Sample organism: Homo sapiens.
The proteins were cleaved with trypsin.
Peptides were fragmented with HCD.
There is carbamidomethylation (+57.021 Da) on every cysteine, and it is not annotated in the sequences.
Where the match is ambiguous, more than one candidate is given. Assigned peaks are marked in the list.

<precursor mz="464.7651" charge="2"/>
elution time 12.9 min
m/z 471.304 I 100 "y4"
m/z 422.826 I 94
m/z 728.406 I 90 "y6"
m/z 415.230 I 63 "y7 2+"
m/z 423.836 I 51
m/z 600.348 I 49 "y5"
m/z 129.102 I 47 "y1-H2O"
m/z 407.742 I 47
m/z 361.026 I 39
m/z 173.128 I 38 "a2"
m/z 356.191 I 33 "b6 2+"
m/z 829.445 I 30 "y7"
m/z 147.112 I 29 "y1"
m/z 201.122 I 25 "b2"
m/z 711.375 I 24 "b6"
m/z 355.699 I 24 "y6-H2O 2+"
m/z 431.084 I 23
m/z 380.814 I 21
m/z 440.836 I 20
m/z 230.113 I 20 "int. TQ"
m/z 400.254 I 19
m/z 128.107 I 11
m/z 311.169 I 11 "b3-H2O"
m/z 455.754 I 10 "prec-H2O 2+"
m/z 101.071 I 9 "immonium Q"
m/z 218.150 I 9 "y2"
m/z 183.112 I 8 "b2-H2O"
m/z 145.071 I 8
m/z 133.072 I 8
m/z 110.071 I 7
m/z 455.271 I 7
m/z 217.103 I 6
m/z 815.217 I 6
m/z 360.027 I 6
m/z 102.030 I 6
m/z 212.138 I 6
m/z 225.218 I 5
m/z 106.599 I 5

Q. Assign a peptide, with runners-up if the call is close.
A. VTQEPRAK
Conf.: very strong
Alternatives: none close

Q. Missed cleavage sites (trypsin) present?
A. Number missed: 1, directly after R6.

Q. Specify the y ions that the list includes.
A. y1, y2, y4, y5, y6 and y7.

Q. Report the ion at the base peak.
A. m/z 471.304 is y4: the last 4 residues (PRAK), charge 1+.

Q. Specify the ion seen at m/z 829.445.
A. Ion: y7. m/z: 829.445. Corresponds to the last 7 residues (TQEPRAK), charge 1+.